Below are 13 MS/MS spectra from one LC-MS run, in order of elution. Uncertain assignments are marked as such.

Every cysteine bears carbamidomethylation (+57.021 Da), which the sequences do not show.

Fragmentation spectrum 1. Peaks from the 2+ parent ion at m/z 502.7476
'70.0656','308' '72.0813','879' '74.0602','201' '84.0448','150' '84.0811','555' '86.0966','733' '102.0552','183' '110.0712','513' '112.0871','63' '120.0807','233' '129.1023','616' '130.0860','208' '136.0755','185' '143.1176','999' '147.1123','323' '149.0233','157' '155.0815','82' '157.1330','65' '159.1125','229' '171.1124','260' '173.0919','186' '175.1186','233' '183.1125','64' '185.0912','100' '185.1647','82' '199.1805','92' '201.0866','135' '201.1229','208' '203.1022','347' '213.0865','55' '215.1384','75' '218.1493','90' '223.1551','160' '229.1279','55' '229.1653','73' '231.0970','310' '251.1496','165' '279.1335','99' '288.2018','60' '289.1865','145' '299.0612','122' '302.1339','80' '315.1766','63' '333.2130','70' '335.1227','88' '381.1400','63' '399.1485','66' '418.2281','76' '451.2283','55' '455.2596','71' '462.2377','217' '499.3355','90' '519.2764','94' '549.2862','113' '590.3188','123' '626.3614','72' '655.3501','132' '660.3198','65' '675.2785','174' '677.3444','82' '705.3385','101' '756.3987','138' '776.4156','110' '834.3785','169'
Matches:
#1 AVEDATEAAK: 0.99
Assigned peaks:
143.1176 a2
72.0813 immonium V
129.1023 y1-H2O
84.0811 immonium K-NH3
147.1123 y1
171.1124 b2
130.0860 y1-NH3
201.1229 y2-NH3
74.0602 immonium T
102.0552 immonium E
834.3785 y8
84.0448 immonium E-H2O
289.1865 y3
590.3188 y6
705.3385 y7
519.2764 y5
218.1493 y2
302.1339 int(ATE)
418.2281 y4

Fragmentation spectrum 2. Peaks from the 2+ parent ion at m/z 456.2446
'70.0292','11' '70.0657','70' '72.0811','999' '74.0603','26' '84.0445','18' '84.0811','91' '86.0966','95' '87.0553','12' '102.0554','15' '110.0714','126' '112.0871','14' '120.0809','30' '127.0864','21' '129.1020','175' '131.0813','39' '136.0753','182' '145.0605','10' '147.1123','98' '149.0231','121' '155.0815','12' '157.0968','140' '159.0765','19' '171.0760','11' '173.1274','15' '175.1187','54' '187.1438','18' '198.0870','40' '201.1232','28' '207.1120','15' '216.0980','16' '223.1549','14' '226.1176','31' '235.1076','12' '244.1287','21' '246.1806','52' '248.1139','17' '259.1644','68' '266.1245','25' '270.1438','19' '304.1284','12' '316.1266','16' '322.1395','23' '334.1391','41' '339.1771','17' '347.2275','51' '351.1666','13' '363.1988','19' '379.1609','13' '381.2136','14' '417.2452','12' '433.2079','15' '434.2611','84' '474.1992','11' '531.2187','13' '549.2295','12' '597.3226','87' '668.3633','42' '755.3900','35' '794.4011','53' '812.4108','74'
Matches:
#1 VGSAYSTVK: 0.99
Assigned peaks:
72.0811 immonium V
136.0753 immonium Y
129.1020 a2
157.0968 b2
147.1123 y1
84.0811 immonium K-NH3
597.3226 y5
434.2611 y4
812.4108 y8
794.4011 y8-H2O
246.1806 y2
347.2275 y3
668.3633 y6
198.0870 int(GSA-H2O)
131.0813 int(SA-CO)
755.3900 y7
226.1176 b3-H2O
201.1232 int(TV)
74.0603 immonium T
322.1395 int(SAY)
244.1287 b3
159.0765 int(SA)
216.0980 int(GSA)
207.1120 int(AY-CO)
173.1274 int(TV-CO)
379.1609 int(GSAY)
235.1076 int(AY)
304.1284 int(SAY-H2O)
145.0605 int(GS)

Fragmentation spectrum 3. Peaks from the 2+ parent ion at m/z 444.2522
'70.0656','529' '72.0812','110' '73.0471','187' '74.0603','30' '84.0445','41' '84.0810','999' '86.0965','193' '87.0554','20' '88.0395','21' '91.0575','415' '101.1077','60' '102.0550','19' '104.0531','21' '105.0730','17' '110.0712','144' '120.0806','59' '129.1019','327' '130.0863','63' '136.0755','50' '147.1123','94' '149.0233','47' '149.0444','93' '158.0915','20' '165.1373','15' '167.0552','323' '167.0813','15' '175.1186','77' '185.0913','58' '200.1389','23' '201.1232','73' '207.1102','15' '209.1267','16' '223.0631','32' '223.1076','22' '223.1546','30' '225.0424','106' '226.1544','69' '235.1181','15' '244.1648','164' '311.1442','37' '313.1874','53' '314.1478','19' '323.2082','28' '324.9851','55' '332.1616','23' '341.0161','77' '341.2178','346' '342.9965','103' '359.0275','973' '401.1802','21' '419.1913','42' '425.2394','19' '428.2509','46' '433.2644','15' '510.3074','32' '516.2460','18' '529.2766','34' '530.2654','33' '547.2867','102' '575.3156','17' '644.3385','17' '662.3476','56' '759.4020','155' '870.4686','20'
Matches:
#1 KPSFSPPK: 0.99
Assigned peaks:
84.0810 immonium K-NH3
70.0656 immonium P
341.2178 y3
129.1019 y1-H2O
244.1648 y2
759.4020 y7
547.2867 b5
147.1123 y1
226.1544 b2
130.0863 y1-NH3
101.1077 a1
120.0806 immonium F
662.3476 y6
313.1874 b3
428.2509 y4
419.1913 int(PSFS)
529.2766 b5-H2O
323.2082 y3-H2O
332.1616 int(PSF)
314.1478 int(PSF-H2O)
516.2460 int(PSFSP)
575.3156 y5
644.3385 b6
209.1267 b2-NH3

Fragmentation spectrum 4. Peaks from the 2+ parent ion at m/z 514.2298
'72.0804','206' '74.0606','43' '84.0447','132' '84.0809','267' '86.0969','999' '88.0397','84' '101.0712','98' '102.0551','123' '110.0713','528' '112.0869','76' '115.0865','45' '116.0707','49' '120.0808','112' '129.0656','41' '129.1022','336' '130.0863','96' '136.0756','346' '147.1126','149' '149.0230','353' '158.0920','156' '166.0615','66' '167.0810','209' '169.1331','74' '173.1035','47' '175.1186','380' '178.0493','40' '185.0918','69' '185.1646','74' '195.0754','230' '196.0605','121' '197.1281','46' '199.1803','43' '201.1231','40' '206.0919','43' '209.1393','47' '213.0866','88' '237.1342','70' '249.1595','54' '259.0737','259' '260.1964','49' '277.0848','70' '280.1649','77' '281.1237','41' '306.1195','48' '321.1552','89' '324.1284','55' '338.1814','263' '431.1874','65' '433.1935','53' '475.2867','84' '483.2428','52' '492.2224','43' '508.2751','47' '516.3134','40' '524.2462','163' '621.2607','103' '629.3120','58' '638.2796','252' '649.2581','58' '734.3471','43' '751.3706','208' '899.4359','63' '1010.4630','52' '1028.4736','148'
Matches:
#1 EM(+15.99)INGEYR: 0.99
Assigned peaks:
86.0969 immonium L/I
175.1186 y1
136.0756 immonium Y
338.1814 y2
259.0737 b2-H2O
751.3706 y6
524.2462 y4
158.0920 y1-NH3
84.0447 immonium E-H2O
102.0551 a1
621.2607 y5-NH3
321.1552 y2-NH3
213.0866 b2-CH4SO
112.0869 immonium R-NH3
277.0848 b2
734.3471 y6-NH3

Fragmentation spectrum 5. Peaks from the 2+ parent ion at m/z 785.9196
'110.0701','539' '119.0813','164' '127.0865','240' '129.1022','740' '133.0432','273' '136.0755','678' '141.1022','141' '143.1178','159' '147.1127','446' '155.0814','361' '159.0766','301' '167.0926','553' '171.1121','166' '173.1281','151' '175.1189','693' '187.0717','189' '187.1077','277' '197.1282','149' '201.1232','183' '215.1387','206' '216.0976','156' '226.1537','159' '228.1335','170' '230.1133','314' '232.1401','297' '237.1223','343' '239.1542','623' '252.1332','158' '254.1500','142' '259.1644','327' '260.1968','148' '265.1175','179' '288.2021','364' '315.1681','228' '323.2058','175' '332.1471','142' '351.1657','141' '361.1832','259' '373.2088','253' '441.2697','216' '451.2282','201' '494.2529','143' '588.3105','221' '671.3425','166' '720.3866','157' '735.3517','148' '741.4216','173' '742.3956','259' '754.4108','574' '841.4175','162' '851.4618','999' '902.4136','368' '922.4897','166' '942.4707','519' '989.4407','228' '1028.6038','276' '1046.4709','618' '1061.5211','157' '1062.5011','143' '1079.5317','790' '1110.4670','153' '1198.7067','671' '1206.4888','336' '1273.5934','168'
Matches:
#1 GPPLFHAPPPNGEIK: 0.99
Assigned peaks:
851.4618 y8
129.1022 y1-H2O
754.4108 y7
110.0701 immonium H
147.1127 y1
155.0814 b2
127.0865 a2
252.1332 b3
720.3866 b7
260.1968 y2

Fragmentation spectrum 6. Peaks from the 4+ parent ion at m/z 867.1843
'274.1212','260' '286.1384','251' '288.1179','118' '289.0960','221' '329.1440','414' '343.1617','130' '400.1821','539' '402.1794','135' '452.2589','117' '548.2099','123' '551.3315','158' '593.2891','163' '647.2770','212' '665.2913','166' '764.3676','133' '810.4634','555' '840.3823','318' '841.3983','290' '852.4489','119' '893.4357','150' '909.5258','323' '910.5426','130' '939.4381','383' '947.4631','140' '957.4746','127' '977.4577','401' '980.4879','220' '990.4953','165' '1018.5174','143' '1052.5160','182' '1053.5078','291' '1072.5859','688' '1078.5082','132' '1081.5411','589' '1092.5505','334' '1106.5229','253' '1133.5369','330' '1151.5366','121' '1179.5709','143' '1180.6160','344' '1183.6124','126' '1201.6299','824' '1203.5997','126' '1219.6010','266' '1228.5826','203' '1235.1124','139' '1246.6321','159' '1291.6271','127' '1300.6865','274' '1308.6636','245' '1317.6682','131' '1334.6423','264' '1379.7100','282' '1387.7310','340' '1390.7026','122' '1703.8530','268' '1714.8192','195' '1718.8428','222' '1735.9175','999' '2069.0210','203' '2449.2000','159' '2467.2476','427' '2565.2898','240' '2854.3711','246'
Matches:
#1 AVNDVICQVGQVNHEVSTQSVEYVTTRPAHK: 0.90
Assigned peaks:
1201.6299 y10
1072.5859 y9
810.4634 y7
400.1821 b4
2467.2476 y22
329.1440 int(VND)
1387.7310 y12
909.5258 y8
1300.6865 y11
1703.8530 y15
2854.3711 y25
2069.0210 y18
2449.2000 y22-H2O
402.1794 int(ICQ)
957.4746 y17-H2O++
1183.6124 y10-H2O
852.4489 y15++
452.2589 y4

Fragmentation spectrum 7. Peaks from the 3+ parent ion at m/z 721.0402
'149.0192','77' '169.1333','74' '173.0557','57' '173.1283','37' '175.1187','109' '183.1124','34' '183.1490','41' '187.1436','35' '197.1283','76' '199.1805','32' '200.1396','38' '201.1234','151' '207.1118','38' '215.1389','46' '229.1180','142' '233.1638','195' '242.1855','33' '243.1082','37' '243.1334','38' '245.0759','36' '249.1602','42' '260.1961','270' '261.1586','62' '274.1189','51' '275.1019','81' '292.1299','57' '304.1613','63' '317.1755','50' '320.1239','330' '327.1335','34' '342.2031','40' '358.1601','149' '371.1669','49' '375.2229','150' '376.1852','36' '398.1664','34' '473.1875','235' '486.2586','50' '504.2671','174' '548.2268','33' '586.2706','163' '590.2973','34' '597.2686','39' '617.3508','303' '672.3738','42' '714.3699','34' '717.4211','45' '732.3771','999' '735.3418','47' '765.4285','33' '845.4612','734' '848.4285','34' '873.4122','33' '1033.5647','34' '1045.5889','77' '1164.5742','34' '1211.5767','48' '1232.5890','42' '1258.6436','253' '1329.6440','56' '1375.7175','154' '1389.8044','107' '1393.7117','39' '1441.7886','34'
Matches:
#1 GGAYGGGAIAKPEALLFYSYR: 0.60
Assigned peaks:
1258.6436 y10
175.1187 y1
735.3418 y5
848.4285 y6

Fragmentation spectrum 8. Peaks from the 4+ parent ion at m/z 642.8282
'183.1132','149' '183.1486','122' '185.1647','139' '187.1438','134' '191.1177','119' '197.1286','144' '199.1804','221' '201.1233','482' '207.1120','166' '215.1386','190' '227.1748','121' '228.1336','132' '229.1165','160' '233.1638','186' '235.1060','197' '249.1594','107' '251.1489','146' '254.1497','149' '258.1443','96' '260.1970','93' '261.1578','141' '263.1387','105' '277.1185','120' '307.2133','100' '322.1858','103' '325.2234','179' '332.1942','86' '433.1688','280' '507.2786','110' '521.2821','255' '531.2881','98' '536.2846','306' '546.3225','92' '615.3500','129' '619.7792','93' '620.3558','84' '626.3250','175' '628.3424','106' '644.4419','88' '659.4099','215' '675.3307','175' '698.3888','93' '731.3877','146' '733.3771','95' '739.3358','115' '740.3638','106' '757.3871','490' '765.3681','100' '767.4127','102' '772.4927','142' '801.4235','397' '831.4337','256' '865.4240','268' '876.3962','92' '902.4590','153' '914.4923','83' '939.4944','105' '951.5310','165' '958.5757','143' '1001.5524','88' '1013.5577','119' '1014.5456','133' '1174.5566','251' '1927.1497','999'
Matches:
#1 KPVPGYDISFLITNFHTEQM(+15.99)SK: 0.60
Assigned peaks:
757.3871 b7
1174.5566 y10-CH4SO
325.2234 b3
675.3307 y6-CH4SO
739.3358 y6
740.3638 b7-NH3
939.4944 b9-H2O
307.2133 b3-H2O
619.7792 y10++
876.3962 y7

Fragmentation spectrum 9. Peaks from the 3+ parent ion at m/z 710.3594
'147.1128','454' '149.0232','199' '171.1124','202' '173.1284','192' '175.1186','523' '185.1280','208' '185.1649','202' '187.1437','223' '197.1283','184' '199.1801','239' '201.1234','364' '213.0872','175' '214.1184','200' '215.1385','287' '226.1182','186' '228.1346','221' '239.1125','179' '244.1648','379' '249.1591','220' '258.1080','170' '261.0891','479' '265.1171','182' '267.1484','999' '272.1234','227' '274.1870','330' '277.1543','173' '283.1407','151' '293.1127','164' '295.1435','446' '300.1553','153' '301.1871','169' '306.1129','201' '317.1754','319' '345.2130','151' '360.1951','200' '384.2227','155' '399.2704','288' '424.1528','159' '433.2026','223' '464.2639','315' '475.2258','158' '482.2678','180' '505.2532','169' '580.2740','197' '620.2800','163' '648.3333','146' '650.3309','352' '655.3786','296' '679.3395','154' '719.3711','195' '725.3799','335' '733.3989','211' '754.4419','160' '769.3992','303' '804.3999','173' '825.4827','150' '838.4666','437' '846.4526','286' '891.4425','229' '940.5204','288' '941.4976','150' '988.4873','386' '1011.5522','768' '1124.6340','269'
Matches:
#1 FFMEYLTNAGFVNIHTPK: 0.90
Assigned peaks:
267.1484 a2
147.1128 y1
295.1435 b2
244.1648 y2
464.2639 y4-H2O
482.2678 y4
345.2130 y3

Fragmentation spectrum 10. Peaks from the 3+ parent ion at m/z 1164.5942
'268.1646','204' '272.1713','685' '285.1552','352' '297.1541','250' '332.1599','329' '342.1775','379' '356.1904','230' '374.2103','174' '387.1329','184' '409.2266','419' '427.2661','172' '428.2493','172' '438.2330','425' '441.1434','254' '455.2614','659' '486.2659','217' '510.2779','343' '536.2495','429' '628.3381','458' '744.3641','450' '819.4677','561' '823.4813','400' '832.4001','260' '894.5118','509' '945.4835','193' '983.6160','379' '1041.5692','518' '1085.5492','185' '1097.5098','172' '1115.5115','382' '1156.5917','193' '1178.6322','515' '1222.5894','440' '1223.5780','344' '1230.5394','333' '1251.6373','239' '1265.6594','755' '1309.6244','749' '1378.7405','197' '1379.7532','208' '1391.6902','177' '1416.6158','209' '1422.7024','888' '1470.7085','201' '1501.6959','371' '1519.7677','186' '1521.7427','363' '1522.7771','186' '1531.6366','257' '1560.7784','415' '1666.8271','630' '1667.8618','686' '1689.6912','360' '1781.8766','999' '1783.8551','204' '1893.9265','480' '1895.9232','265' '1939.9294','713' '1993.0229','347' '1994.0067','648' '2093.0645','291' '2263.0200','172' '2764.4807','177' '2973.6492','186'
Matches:
#1 AVGNIVTGSDQQTQVVLDCGALSHFASLLTHPR: 0.90
Assigned peaks:
1781.8766 y16
1265.6594 y11
272.1713 y2
455.2614 b5
1994.0067 y18
1666.8271 y15
1041.5692 y9
1178.6322 y10
894.5118 y8
438.2330 b5-NH3
409.2266 y3
823.4813 y7
342.1775 b4
285.1552 int(GNI)
510.2779 y4
2093.0645 y19
1379.7532 y12 M+1
1378.7405 y12
428.2493 int(NIVT)

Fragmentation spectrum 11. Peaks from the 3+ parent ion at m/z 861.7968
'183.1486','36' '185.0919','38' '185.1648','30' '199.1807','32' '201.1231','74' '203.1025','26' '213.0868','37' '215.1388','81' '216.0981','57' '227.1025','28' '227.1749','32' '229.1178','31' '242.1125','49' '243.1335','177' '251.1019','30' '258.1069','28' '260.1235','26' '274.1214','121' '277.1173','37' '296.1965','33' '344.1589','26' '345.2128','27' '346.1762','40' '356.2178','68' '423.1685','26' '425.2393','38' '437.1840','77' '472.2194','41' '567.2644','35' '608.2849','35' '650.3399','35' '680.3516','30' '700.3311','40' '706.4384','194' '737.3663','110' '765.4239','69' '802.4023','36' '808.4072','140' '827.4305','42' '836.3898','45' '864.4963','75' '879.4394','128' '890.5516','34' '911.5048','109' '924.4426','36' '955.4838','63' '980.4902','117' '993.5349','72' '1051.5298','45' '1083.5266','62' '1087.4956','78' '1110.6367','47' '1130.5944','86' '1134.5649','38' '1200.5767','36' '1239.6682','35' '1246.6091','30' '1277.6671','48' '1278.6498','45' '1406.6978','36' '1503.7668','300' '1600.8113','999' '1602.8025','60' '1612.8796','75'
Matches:
#1 LEILSLSQVPPEFHEVGILSGYR: 0.90
Assigned peaks:
1600.8113 y14
1503.7668 y13
243.1335 b2
1130.5944 y10
215.1388 a2
864.4963 y8
201.1231 int(LS)
993.5349 y9
765.4239 y7
356.2178 b3
216.0981 int(SQ)
1277.6671 y11
277.1173 int(EF)
1406.6978 y12
608.2849 int(PPEFH)
199.1807 int(IL-CO)
227.1749 int(IL)
229.1178 int(EV)
227.1025 int(PE)

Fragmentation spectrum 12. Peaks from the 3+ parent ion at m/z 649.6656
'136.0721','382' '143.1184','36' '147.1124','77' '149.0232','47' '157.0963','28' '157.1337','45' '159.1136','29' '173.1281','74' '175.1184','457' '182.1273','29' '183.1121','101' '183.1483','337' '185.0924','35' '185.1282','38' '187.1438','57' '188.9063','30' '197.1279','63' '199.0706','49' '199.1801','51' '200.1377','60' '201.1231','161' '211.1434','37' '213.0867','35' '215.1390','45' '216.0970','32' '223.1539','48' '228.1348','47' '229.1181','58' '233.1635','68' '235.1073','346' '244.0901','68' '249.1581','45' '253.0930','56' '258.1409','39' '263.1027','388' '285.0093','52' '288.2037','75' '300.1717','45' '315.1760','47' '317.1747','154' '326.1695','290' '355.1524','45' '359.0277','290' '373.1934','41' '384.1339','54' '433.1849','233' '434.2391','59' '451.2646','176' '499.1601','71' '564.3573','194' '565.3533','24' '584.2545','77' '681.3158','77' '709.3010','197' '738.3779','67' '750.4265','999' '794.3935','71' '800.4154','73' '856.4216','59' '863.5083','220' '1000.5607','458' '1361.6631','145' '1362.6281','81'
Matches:
#1 FDIPLDMDHIWIYLR: 0.99
Assigned peaks:
750.4265 y5
1000.5607 y7
175.1184 y1
263.1027 b2
235.1073 a2
183.1483 int(IP-CO)
326.1695 int(DIP)
863.5083 y6
564.3573 y4
451.2646 y3
201.1231 int(DI-CO)
1361.6631 y10
288.2037 y2
499.1601 int(DMDH)
434.2391 y3-NH3
229.1181 int(DI)
253.0930 int(DH)
384.1339 int(MDH)
300.1717 int(IW)
211.1434 int(IP)

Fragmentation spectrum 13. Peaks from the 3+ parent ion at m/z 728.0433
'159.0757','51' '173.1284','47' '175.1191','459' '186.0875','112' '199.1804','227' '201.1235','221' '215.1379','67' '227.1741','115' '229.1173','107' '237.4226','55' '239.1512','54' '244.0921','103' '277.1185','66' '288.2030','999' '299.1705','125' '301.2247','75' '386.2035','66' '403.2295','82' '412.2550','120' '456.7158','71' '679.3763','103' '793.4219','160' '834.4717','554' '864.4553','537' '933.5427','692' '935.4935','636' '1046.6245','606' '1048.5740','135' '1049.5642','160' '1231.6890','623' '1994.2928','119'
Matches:
#1 VDQGTLFELMLAANYLDIR: 0.90
Assigned peaks:
288.2030 y2
935.4935 y8
864.4553 y7
175.1191 y1
201.1235 int(LD-CO)
793.4219 y6
1048.5740 y9
186.0875 int(QG)
229.1173 int(LD)
244.0921 int(DQ)
679.3763 y5
403.2295 y3
215.1379 int(TL)
386.2035 y3-NH3
277.1185 int(FE)
159.0757 int(GT)

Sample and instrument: Organism: Schistosoma mansoni. Recorded for this sample: material: male head; time: adult, 45 days after mouse infection; sex: male. The sample was digested using trypsin.